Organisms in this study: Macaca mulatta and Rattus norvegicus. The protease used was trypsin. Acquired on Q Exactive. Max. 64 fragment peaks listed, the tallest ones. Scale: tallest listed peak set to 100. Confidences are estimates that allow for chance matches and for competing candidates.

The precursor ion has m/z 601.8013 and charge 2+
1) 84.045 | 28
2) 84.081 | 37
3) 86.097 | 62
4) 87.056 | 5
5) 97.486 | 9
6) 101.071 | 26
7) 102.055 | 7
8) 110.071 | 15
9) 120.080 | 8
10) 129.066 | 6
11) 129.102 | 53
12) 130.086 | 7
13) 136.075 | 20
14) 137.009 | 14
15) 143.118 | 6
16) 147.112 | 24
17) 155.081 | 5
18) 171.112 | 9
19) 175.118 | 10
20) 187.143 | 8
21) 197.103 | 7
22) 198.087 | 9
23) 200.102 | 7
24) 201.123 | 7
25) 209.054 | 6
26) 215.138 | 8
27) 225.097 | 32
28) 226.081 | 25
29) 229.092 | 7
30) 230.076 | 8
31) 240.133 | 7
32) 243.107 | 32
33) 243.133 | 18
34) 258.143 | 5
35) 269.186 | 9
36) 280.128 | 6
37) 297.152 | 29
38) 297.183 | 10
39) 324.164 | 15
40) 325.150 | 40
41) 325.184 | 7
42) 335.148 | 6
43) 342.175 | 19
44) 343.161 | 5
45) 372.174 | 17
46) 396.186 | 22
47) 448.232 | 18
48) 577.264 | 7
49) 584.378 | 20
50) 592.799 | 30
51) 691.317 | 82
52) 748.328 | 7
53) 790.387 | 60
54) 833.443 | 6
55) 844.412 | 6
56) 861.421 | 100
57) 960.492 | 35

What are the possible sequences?
QNVAVNELCGR
Conf.: very strong
Also possible: -

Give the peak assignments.
175.118 (y1) | 335.148 (y3) | 448.232 (y4) | 691.317 (y6) | 790.387 (y7) | 861.421 (y8) | 960.492 (y9) | 243.107 (b2) | 342.175 (b3) | 225.097 (b2-H2O) | 226.081 (b2-NH3) | 324.164 (b3-H2O) | 325.150 (b3-NH3) | 396.186 (b4-NH3) | 101.071 (a1) | 592.799 (p-H2O(2+)) | 143.118 (int. VA-CO) | 171.112 (int. VA) | 215.138 (int. EL-CO) | 243.133 (int. EL) | 343.161 (int. VNE) | 84.045 (imm E-H2O) | 86.097 (imm L/I) | 87.056 (imm N) | 102.055 (imm E)

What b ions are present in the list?
b2 and b3.

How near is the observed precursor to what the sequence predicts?
The calculated m/z is 601.8010, so the error is +0.6 ppm.

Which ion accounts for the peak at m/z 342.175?
m/z 342.175 is due to b3, that is, the first 3 residues (QNV), charge 1+.

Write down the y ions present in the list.
y1, y3, y4, y6, y7, y8 and y9.